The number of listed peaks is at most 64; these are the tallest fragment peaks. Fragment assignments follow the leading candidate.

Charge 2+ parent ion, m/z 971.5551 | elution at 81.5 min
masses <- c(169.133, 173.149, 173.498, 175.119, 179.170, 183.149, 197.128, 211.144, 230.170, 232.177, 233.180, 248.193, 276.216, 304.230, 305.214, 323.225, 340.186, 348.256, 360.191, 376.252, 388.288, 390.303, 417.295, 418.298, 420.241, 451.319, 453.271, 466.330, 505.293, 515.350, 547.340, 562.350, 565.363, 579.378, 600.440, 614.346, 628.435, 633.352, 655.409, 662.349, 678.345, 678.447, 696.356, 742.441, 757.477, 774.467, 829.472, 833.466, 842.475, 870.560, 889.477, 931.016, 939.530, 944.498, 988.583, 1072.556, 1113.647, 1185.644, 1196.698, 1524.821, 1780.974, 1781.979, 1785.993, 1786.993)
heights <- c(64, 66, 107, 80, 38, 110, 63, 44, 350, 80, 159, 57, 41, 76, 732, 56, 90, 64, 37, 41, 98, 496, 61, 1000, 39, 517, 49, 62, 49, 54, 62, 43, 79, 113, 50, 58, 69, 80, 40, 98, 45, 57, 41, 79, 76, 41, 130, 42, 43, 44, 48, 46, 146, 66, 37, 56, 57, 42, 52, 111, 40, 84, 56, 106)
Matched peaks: 451.32 y1 +K[+304.2071], 579.38 y2 +Q, 742.44 y3 +Y, 829.47 y4 +S, 944.50 y5 +D, 1072.56 y6 +Q, 1185.64 y7 +L, 1524.82 y10 +PIE, 418.30 b1 +[+304.2071]-L, 515.35 b2 +P, 628.44 b3 +I, 757.48 b4 +E, 870.56 b5 +L, 1113.65 b7 +QD, 562.35 y2-NH3, 390.30 a1, 600.44 a3, 183.15 internal PI-CO, 211.14 internal PI, 340.19 internal PIE, 453.27 internal PIEL, 696.36 internal PIELQD, 305.21 intact tag
Interpretation: [+304.2071]-LPIELQDSYQK[+304.2071] (99%)
Mods: a TMTpro tag on the N-terminus and a TMTpro tag on K11; Precursor mass error: -5.8 ppm; Explained intensity: 58%; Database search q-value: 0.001; Protein match: Pyridoxal phosphate phosphatase PHOSPHO2 (Phospho2, Q66HC4); Position in protein: 31-41; Order not fixed by the main ion series: none

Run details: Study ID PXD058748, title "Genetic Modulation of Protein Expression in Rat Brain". Taxonomy: Rattus norvegicus. The digest was prepared with trypsin. The peptide ions were fragmented by HCD; the mass spectrometer was Orbitrap Fusion.